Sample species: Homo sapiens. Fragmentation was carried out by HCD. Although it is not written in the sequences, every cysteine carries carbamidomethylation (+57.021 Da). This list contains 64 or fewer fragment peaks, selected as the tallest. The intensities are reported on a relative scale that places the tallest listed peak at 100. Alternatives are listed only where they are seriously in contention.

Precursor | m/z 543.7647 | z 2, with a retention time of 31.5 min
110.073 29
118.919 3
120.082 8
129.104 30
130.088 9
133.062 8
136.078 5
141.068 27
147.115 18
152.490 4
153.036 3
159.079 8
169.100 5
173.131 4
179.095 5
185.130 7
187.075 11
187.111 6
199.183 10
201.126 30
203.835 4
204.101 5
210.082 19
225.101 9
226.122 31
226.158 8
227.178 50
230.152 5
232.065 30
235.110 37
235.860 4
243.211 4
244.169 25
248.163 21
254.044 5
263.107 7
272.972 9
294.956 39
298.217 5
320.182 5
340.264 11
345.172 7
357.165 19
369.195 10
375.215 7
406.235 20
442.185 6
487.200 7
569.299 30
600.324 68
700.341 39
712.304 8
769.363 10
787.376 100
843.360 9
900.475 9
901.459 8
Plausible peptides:
#1 ADISMYSATK (prob. 99%)
Formula: C46H75N11O17S
Monoisotopic mass: 1085.5063 Da
Mass error: +7.8 ppm
Intensity explained: 33%
Protein: Cystathionine gamma-lyase (CTH, P32929)
Observed mass: 1085.515 Da
Peak annotations:
129.10 → y1-H2O
130.09 → y1-NH3
136.08 → imm(Y)
147.12 → y1
159.08 → a2
187.08 → b2
230.15 → y2-H2O
248.16 → y2
406.24 → y4
569.30 → y5
700.34 → y6
769.36 → y7-H2O
787.38 → y7